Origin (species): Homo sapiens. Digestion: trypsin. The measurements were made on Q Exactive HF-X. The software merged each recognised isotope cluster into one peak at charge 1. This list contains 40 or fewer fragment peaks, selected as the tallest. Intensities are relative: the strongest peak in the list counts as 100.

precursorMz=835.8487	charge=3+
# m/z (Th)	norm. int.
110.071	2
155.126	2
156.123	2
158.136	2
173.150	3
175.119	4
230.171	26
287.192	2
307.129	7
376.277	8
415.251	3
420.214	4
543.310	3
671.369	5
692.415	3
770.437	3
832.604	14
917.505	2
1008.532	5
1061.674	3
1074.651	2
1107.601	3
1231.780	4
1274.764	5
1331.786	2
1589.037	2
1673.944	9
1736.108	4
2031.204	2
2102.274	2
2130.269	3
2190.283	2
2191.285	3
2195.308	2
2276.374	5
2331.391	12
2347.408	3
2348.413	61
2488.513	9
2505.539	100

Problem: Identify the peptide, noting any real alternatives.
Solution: (+229.16)-GQQQVFK(+229.16)GLNDK(+229.16)VK(+229.16), 0.99

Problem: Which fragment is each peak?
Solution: whole tag (230.17) | b1 (287.19) | y1 (376.28) | b2 (415.25) | b3 (543.31) | b4 (671.37) | b5 (770.44) | y3 (832.60) | b6 (917.51) | y5 (1061.67) | y7 (1231.78) | b7 (1274.76) | b8 (1331.79) | y8 (1589.04) | b11 (1673.94) | y9 (1736.11) | b12 (2031.20) | a13 (2102.27) | b13 (2130.27) | parent (2505.54)

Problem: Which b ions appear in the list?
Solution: b1, b2, b3, b4, b5, b6, b7, b8, b11, b12 and b13.